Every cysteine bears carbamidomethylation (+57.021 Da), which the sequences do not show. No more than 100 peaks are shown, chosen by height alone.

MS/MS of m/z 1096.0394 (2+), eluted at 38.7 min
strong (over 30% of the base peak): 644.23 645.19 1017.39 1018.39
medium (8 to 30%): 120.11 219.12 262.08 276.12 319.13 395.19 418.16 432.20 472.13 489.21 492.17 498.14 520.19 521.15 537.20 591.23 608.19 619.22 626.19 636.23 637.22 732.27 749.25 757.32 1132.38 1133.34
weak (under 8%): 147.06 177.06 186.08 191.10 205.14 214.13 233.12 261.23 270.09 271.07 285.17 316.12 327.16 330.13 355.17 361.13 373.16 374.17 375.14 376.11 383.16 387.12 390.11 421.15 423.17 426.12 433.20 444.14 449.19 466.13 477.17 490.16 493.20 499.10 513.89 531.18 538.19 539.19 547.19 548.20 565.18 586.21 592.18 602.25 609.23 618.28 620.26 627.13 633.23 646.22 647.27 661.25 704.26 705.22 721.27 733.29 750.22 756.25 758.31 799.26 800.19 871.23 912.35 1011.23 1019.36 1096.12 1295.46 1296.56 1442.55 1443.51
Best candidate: AFGFNVIFYDPYLPDGIDK - 99%
Precursor mass error: -1.4 ppm | Explained intensity: 62% | Backbone bonds with an ion: 16 of 18 | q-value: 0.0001 | Measured neutral mass: 2190.064 Da
Marked peaks:
imm(F)	120.11
y1	147.06
a2	191.10
b2	219.12
y2	262.08
b3	276.12
y3	375.14
a4	395.19
b4	423.17
y4	432.20
y4 13C	433.20
b5-NH3	520.19
b5-NH3 13C	521.15
b5	537.20
b5 13C	538.19
y5	547.19
a6	608.19
b6-H2O	618.28
b6-NH3	619.22
b6-NH3 13C	620.26
y6-H2O	626.19
b6	636.23
b6 13C	637.22
y6	644.23
y6 13C	645.19
a7	721.27
b7-NH3	732.27
b7-NH3 13C	733.29
b7	749.25
b7 13C	750.22
y7	757.32
y7 13C	758.31
y9	1017.39
y9 13C	1018.39
y10	1132.38
y10 13C	1133.34
y11	1295.46
y11 13C	1296.56
y12	1442.55
y12 13C	1443.51

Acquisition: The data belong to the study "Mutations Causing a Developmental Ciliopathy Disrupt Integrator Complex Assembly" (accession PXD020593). Organisms in this study: Drosophila melanogaster and Homo sapiens. Sample details: strain: S2. Digested with trypsin. These spectra were measured on Orbitrap Fusion. Fragment m/z values are accurate only to about 0.5.